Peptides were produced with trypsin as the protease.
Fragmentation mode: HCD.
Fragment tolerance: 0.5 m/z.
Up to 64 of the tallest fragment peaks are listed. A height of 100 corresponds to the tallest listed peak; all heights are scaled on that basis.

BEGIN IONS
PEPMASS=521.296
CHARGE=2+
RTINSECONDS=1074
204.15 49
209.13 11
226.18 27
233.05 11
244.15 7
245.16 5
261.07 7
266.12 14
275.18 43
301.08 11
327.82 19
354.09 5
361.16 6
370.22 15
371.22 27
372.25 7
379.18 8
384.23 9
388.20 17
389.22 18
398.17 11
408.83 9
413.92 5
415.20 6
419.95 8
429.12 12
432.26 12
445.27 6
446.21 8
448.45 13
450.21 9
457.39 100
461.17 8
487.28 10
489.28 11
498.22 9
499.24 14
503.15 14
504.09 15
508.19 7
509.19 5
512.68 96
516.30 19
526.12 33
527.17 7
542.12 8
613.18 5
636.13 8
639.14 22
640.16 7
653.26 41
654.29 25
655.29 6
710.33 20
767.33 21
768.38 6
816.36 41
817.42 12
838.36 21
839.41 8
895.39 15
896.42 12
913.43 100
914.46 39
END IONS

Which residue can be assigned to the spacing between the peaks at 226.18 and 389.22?
The two peaks differ by 163.04; this matches tyrosine (Y), residue mass 163.06.

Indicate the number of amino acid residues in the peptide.
9 residues long.

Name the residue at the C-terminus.
It is lysine (K).

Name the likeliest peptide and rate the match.
KPYHQIAGK
Confidence: firm

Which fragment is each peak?
204.15 → y2
209.13 → b2-NH3
226.18 → b2
275.18 → y3
361.16 → a3
370.22 → y4-H2O
371.22 → b3-H2O or y4-NH3
388.20 → y4
389.22 → b3
408.83 → y7^2
457.39 → y8^2
498.22 → a4 or y5-H2O
499.24 → y5-NH3
508.19 → b4-H2O
512.68 → precursor-H2O^2
516.30 → y5
526.12 → b4
527.17 → b4 13C
653.26 → y6
767.33 → b6
768.38 → b6 13C
816.36 → y7
817.42 → y7 13C
838.36 → b7
839.41 → b7 13C
895.39 → b8
913.43 → y8
914.46 → y8 13C